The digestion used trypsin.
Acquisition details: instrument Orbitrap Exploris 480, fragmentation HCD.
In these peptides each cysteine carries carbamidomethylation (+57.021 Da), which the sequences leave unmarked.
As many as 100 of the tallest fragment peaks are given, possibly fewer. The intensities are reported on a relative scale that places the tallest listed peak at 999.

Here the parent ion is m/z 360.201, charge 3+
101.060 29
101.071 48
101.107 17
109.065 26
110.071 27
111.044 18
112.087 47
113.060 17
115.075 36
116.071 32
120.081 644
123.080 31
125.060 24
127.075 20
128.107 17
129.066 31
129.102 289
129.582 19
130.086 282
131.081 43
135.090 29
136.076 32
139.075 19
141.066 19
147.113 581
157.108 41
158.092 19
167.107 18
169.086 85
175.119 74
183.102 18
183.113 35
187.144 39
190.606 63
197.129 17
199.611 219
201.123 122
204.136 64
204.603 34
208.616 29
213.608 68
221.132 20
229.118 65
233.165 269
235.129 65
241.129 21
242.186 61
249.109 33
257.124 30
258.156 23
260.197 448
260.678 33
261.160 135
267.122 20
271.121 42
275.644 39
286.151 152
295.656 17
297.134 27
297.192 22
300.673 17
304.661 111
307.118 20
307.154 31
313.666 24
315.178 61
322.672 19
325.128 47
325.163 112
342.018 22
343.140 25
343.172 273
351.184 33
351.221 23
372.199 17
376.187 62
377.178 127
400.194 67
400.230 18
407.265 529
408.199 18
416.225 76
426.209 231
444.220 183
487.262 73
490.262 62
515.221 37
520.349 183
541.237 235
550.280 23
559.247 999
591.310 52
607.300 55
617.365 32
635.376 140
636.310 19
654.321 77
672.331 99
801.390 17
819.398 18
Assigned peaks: 147.113 (y1 +K) | 260.197 (y2 +L) | 407.265 (y3 +F) | 204.136 (y3^2) | 520.349 (y4 +L) | 260.678 (y4^2) | 635.376 (y5 +D) | 286.151 (b2 +RE) | 343.172 (b3 +G) | 444.220 (b4 +T) | 559.247 (b5 +D) | 672.331 (b6 +L) | 819.398 (b7 +F) | 129.102 (y1-18) | 130.086 (y1-17) | 242.186 (y2-18) | 617.365 (y5-18) | 325.163 (b3-18) | 426.209 (b4-18) | 213.608 (b4-18^2) | 541.237 (b5-18) | 271.121 (b5-18^2) | 654.321 (b6-18) | 801.390 (b7-18) | 258.156 (a2) | 315.178 (a3) | 416.225 (a4) | 201.123 (int. DL-28) | 229.118 (int. DL) | 233.165 (int. LF-28) | 261.160 (int. LF) | 376.187 (int. DLF) | 101.107 (imm. K) | 112.087 (imm. R-17) | 120.081 (imm. F)
Peptide: REGTDLFLK (confidence 0.99)
Elemental formula: C48H79N13O15
Calculated mass: 1077.5819 Da
Matched intensity: 73%
Bond coverage: 7 of 8
Observed mass: 1077.581 Da
Order not shown by the fragments: R1-E2